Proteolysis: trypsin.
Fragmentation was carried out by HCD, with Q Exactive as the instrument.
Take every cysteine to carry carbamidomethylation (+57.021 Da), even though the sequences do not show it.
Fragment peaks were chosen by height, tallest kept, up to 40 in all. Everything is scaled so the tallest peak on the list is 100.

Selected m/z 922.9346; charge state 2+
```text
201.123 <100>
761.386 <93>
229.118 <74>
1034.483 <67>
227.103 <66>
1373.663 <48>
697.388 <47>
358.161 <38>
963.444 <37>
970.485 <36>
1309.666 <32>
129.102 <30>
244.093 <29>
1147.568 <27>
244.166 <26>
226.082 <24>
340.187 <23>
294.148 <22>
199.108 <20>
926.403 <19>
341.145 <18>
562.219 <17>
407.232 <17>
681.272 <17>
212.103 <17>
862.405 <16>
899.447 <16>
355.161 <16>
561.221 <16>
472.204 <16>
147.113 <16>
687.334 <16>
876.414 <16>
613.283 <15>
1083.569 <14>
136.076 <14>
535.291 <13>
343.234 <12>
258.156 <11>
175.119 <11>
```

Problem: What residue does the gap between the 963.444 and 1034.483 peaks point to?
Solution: A residue mass of 71.037, that of alanine (A), matches the observed gap of 71.039.

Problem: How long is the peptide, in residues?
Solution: 16 residues.

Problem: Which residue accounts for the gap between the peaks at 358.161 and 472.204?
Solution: The step is 114.043; asparagine (N) has residue mass 114.043 and matches it.

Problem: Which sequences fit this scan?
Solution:
1. DLENPEIASDPEQLM(+15.99)K, 99%

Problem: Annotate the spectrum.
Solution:
129.102 y1-H2O
147.113 y1
199.108 internal PE-CO
201.123 a2
212.103 internal NP
226.082 internal EN-H2O
227.103 internal PE
229.118 b2
244.093 internal EN
294.148 y2
340.187 internal PEI
341.145 internal ENP
343.234 y3-CH4SO
355.161 internal PEQ
358.161 b3
407.232 y3
472.204 b4
535.291 y4
613.283 internal PEIASD
681.272 b6-NH3
687.334 y12++
697.388 y6-CH4SO
761.386 y6
876.414 y7
899.447 y8-CH4SO
963.444 y8
970.485 y9-CH4SO
1034.483 y9
1083.569 y10-CH4SO
1147.568 y10
1309.666 y12-CH4SO
1373.663 y12

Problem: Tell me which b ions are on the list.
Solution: b2, b3 and b4.